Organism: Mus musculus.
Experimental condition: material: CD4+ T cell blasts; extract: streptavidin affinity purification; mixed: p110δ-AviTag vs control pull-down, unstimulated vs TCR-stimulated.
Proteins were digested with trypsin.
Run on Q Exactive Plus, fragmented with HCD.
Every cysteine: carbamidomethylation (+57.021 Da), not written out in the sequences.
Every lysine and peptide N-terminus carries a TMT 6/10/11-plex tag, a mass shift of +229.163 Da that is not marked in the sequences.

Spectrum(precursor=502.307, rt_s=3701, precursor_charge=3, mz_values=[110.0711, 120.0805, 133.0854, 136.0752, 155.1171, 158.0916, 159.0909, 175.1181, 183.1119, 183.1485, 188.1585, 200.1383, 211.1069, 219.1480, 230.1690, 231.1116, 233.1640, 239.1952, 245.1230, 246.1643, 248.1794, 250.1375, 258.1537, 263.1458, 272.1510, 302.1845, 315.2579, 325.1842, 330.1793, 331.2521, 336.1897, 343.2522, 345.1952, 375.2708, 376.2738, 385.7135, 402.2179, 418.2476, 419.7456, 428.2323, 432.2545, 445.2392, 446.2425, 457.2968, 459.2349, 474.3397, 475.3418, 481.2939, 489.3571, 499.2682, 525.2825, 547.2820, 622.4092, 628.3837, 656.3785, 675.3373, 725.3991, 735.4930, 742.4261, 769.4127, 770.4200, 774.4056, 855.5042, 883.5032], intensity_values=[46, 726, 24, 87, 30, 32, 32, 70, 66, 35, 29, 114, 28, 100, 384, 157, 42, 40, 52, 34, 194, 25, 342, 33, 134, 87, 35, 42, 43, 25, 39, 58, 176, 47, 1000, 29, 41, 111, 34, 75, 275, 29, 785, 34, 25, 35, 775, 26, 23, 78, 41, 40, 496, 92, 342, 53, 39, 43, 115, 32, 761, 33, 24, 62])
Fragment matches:
y(1) 376.2738
y(2) 475.3418
y(3) 622.4092
y(4) 735.4930
b(1) 345.1952
b(2) 446.2425
b(4) 656.3785
b(5) 770.4200
b(6) 883.5032
b(2)-18 428.2323
b(3)-18 525.2825
a(2) 418.2476
a(4) 628.3837
a(5) 742.4261
a(6) 855.5042
int. PLN 325.1842
imm(F) 120.0805
cleaved tag 230.1690
Top candidate: DTPLNIFVK - 99%
Modified residues: only the fixed ones
Calculated mass: 1503.9067 Da
Matched intensity: 68%
Bonds covered: 7 of 8
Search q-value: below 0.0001
Neutral mass: 1503.899 Da